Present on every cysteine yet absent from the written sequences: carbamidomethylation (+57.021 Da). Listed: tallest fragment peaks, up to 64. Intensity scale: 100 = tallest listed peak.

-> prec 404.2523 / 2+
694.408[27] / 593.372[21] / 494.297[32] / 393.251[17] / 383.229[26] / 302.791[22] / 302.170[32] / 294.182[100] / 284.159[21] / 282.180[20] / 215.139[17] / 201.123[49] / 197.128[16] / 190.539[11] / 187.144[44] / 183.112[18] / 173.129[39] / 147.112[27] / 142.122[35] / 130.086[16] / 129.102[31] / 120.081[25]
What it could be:
#1 ITVTVFK [0.99]
Modifications: none
Calculated mass: 806.4902 Da
Bond coverage: 6 of 6
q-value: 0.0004
Protein match: Aconitate hydratase B (acnB, B4F0Y3)
Protein's organism: Proteus mirabilis
Neutral mass: 806.490 Da
Order not fixed by the main ion series: none
Fragment annotation: 294.182 = y2 | 201.123 = int(TV) | 187.144 = a2 | 173.129 = int(TV-CO) | 302.170 = int(TVT) | 494.297 = y4 | 129.102 = y1-H2O | 147.112 = y1 | 694.408 = y6 | 120.081 = Imm-F | 284.159 = int(TVT-H2O) | 593.372 = y5 | 183.112 = int(TV-H2O) | 393.251 = y3 | 215.139 = b2 | 130.086 = y1-NH3 | 197.128 = b2-H2O

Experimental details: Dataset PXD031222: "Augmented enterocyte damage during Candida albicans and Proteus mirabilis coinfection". Species in the dataset: Candida albicans and Proteus mirabilis HI4320. Conditions of this sample: strain: HI4320; medium: KBM cell culture medium; treatment: none (unconditioned medium); time: 5 h. Cleaved with trypsin. Spectrometer: Q Exactive HF.